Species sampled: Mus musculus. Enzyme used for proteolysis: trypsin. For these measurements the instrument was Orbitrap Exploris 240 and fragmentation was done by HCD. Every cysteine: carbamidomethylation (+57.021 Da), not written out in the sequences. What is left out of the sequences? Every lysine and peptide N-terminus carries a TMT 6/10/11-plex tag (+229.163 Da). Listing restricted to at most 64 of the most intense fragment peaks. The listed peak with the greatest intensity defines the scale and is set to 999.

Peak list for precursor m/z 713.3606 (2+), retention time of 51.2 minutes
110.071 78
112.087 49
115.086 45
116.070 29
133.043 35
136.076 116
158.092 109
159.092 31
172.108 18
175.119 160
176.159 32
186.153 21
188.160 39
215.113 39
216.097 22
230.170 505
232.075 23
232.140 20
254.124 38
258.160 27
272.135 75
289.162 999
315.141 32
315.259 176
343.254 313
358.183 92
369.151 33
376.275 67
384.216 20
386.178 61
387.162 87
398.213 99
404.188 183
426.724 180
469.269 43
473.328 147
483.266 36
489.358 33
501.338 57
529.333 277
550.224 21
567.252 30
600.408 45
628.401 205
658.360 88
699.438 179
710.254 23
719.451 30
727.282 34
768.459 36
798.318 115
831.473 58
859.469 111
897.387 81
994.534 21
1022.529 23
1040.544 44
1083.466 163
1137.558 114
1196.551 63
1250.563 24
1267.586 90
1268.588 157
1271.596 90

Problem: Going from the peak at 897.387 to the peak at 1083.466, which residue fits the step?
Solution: The interval measures 186.079 and matches tryptophan (W), residue mass 186.079.

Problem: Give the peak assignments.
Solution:
y1 175.119
y2 232.140
y3 289.162
y4 404.188
y5 567.252
y6 727.282
y7 798.318
y8 897.387
y9 1083.466
b1 343.254
b2 529.333
b3 628.401
b4 699.438
b5 859.469
b6 1022.529
b7 1137.558
y1-17 158.092
y2-17 215.113
y3-17 272.135
y4-18 386.178
y4-17 387.162
y5-17 550.224
y6-17 710.254
a1 315.259
a2 501.338
a3 600.408
a5 831.473
a6 994.534
AC internal 232.075
imm(R-17) 112.087
imm(C(cam)) 133.043
imm(Y) 136.076
imm(W) 159.092
intact tag 230.170

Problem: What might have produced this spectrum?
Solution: LWVACYN(+0.98)GGR
Est. probability: 99%

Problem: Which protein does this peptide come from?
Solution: Regucalcin (Rgn, Q64374), residues 214 to 223.

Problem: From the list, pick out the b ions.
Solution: b1, b2, b3, b4, b5, b6 and b7.